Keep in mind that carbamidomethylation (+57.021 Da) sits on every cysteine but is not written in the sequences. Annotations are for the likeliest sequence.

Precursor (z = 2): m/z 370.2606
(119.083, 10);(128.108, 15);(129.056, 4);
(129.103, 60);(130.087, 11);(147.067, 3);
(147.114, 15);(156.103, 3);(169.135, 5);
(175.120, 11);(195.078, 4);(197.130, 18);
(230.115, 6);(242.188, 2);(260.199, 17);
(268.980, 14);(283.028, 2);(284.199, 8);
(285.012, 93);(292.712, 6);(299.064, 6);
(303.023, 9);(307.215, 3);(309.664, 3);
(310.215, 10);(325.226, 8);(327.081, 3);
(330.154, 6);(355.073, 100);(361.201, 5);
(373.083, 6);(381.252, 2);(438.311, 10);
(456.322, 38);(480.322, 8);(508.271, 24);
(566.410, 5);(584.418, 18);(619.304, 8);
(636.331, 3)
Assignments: y1 at 147.114, y2 at 260.199, y4 at 456.322, y5 at 584.418, y5++ at 292.712, b1 at 156.103, b2 at 284.199, b3 at 381.252, b4 at 480.322, y1-H2O at 129.103, y1-NH3 at 130.087, y2-H2O at 242.188, y4-H2O at 438.311, a1 at 128.108, int(PVI) at 310.215, int(KPV) at 325.226
Candidates: {"(ac)-LKPVIK": "90%", "(ac)-LKPVLK": "10%"}
PTMs: acetylation on the N-terminus
Chemical formula: C36H66N8O8
Calculated monoisotopic mass: 738.5004 Da
Precursor error: +8.5 ppm
Precursor neutral mass: 738.507 Da
Order not fixed by the main ion series: none

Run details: This one is from Homo sapiens. The protease here was trypsin. Fragmentation: HCD.